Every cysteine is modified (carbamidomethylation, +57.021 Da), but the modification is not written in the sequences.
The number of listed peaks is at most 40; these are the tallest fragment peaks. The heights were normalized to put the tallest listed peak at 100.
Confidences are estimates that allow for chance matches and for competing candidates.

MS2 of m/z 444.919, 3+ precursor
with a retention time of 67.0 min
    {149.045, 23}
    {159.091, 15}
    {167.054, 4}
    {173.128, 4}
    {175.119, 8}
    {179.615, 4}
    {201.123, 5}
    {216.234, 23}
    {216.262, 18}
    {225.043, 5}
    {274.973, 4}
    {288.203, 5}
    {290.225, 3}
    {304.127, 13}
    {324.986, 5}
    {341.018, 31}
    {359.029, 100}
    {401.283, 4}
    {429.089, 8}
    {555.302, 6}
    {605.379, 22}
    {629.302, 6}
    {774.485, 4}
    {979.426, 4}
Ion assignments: y1 +R = 175.119 | y2 +I = 288.203 | y3 +I = 401.283 | y5 +GF = 605.379 | b5 = 629.302 | imm W = 159.091
Call: KDAQWVGFIIR, probability 0.99
Modified residues: none; Molecular formula: C63H97N17O15; Calculated monoisotopic mass: 1331.7350 Da; Intensity explained: 19%; Bond coverage: 5 of 10; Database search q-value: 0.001; Protein: Acid ceramidase (ASAH1, Q17QB3); Position in protein: 244-254; Taxon: Bos taurus; Observed mass: 1331.735 Da; Residues the ladder does not order: K1-W5, G7-F8

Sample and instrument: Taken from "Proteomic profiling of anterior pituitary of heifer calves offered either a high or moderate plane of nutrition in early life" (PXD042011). The biological material was derived from Bos taurus. The sample: material: anterior pituitary; time: 21 weeks of age. Proteolysis: trypsin. Setup: Q Exactive HF, HCD.